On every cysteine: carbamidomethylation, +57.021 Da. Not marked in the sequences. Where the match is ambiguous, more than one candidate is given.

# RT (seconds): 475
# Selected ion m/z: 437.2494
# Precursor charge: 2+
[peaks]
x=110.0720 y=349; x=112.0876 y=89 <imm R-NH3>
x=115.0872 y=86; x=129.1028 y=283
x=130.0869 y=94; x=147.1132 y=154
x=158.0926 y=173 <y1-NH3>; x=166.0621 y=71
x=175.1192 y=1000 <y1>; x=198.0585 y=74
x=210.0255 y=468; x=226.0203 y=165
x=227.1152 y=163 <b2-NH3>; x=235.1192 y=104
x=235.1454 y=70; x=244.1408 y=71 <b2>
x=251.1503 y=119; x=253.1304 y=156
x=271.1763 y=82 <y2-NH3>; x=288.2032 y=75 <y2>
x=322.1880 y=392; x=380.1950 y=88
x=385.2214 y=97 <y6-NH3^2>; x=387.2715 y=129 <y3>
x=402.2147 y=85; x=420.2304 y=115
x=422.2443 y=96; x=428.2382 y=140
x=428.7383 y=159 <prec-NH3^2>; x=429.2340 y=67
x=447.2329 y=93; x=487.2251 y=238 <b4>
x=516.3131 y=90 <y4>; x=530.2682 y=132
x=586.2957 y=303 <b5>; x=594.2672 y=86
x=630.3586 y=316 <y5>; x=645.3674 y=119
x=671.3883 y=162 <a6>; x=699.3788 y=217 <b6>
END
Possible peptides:
* SRNEVLR, probability 0.80

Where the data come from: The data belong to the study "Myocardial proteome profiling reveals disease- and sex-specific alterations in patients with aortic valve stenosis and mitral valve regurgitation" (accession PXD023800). The specimen is from Homo sapiens. Left ventricular myocardial biopsies from patients with aortic valve stenosis, mitral valve regurgitation and healthy donor hearts were profiled by label-free proteomics to find disease- and sex-specific protein changes. Individual samples were measured on an Orbitrap Fusion, and a pooled reference peptide mix from all groups was measured on a Q Exactive HF-X. Conditions of this sample: run type: pooled QC; method: Q Exactive HF-X, label-free data-dependent acquisition, unfractionated. Proteins were subjected to digestion with trypsin. Note that fragmentation was by HCD.